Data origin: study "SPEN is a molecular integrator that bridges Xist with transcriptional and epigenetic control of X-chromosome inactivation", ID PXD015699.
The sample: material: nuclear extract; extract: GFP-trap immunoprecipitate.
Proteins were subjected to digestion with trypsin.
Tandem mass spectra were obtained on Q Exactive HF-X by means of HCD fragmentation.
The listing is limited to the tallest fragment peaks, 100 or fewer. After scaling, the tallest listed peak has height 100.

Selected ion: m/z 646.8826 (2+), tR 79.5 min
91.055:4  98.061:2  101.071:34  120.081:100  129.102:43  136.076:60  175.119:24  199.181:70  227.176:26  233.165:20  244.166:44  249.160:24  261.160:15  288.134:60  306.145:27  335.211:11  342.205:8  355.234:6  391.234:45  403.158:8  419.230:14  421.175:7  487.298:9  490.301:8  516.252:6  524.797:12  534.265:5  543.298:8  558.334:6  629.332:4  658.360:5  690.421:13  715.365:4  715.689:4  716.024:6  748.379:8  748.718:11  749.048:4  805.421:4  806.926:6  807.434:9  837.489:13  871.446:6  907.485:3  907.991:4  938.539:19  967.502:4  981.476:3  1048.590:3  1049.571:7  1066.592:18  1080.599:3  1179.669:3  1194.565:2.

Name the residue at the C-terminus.
Lysine, symbol K.

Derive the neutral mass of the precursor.
The value is 1291.751 Da, the product of (m/z − 1.00728) and 2.

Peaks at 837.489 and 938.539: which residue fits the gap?
The residue mass of threonine (T) is 101.048, which matches the gap of 101.050.

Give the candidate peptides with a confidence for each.
#1 ILQTFSLVFPK: almost certain

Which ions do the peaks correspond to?
y2 +PK	244.166
y3 +F	391.234
y4 +V	490.301
y6 +SL	690.421
y7 +F	837.489
y8 +T	938.539
y9 +Q	1066.592
y10 +L	1179.669
b2 +IL	227.176
b3 +Q	355.234
y1-18	129.102
y9-18	1048.590
y9-17	1049.571
y9-18^2	524.797
a2	199.181
immonium Q	101.071
immonium F	120.081

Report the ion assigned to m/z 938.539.
Peak at m/z 938.539, assigned y8: the last 8 residues (TFSLVFPK), charge 1+.

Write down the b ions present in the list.
b2 and b3.

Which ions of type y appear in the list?
y2, y3, y4, y6, y7, y8, y9 and y10.

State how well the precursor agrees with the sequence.
Since the calculated m/z is 646.8843, the error works out to -2.6 ppm.